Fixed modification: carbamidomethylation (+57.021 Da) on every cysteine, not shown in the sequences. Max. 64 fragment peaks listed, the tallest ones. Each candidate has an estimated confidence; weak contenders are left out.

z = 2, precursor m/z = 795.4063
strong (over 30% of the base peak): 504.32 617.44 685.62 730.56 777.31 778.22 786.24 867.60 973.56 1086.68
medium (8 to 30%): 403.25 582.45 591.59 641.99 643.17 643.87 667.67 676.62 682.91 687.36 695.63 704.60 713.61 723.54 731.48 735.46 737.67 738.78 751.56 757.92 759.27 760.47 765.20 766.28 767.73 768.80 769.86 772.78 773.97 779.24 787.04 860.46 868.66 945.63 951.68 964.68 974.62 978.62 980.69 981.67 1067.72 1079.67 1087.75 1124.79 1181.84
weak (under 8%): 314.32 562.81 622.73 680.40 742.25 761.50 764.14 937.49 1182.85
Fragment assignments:
m/z 403.25: y3
m/z 504.32: y4
m/z 617.44: y5
m/z 730.56: y6
m/z 867.60: y7
m/z 980.69: y8
m/z 1067.72: y9
m/z 1124.79: y10
m/z 562.81: y10++
m/z 1181.84: y11
m/z 591.59: y11++
m/z 641.99: y12++
m/z 685.62: y13++
m/z 723.54: b8
m/z 860.46: b9
m/z 973.56: b10
m/z 1086.68: b11
m/z 945.63: a10
m/z 786.24: p-H2O++
m/z 731.48: y6 M+1
m/z 868.66: y7 M+1
m/z 974.62: b10 M+1
m/z 981.67: y8 M+1
m/z 1087.75: b11 M+1
m/z 1182.85: y11 M+1
Rank 1: GYSTGGSLHIITNNR
Match probability: 99%
Elemental formula: C67H108N22O23
Mass error: +1.4 ppm
Share of listed intensity explained: 54%
Bond coverage: 11 of 14
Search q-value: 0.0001
From protein: 2-oxoglutarate dehydrogenase E1 component (odhA, A6QGW6)
Taxon: Staphylococcus aureus

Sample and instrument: Sample organism: Staphylococcus aureus subsp. aureus str. Newman. The protease used was trypsin. Fragmentation method: CID. Expect fragment mass errors of up to 0.5 m/z.